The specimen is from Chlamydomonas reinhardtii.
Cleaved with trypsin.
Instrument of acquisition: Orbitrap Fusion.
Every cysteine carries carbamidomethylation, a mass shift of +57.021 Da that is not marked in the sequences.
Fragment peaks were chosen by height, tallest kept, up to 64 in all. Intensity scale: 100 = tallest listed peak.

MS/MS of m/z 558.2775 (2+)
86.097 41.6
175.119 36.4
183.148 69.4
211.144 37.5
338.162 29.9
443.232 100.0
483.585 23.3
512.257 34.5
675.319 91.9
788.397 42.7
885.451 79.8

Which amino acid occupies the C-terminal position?
That is arginine (R).

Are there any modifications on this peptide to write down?
None to report.

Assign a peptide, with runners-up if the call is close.
1. ETPLYHAER	very strong, 99%

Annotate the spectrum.
ion	m/z
y1	175.12
y4	512.26
y5	675.32
y5++	338.16
y6	788.40
y7	885.45
y7++	443.23
internal-PL-CO	183.15
internal-PL	211.14
L/I immonium	86.10